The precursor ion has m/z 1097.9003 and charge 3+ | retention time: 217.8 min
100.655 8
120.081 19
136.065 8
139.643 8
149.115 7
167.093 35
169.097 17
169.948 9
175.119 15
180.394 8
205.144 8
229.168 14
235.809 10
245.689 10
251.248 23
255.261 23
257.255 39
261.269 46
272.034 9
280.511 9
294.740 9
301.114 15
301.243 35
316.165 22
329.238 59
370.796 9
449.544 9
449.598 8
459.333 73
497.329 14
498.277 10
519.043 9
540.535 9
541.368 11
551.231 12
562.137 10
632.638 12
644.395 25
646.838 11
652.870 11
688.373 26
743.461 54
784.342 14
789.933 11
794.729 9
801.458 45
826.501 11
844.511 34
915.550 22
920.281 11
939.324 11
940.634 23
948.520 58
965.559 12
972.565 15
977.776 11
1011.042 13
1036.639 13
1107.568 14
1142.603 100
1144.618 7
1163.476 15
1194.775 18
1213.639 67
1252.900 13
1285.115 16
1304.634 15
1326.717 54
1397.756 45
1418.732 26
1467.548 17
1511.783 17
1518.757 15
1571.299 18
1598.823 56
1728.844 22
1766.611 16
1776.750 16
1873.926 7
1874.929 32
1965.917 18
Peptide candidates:
1. (+229.16)-VPAFVTAGGDC(+57.02)IFESNAIAH(+57.02)FLGNTQLR	probable
Formula: C144[13C]4H228N39[15N]O43S | Calculated monoisotopic mass: 3290.6709 Da | Error: +2.5 ppm | Matched intensity: 51% | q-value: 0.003 | Source protein: Elongation factor 1-gamma (MGAL_10B038562, A0A8B6FH66) | Location: 54-81 | Organism: Mytilus galloprovincialis | Neutral mass: 3290.679 Da | Stretches of unproven order: P2-A3, G9-D10, F13-E14, G23-L27
Matched peaks:
mz,ion
120.081,Imm-F
169.097,internal-PA
175.119,y1
301.114,internal-AGGD
301.243,a1
316.165,internal-PAF
329.238,b1
497.329,b3
644.395,b4
688.373,y6
743.461,b5
801.458,y7
826.501,b6-H2O
844.511,b6
915.550,b7
948.520,y8
972.565,b8
1142.603,y9
1144.618,b10
1213.639,y10
1304.634,b11
1326.717,y11
1397.756,y12
1511.783,y13
1598.823,y14
1874.929,y16

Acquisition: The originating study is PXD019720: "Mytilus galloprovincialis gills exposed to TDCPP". This sample is of Mytilus galloprovincialis origin. Recorded for this sample: run type: fraction series; material: gills; mixed conditions: control, solvent control (acetone) and TDCPP 10 µg/L at 7 and 28 days; extract: high pH reversed-phase peptide fraction; fraction: fraction 8. Protease for the digest: trypsin. These spectra were measured on LTQ Orbitrap Elite.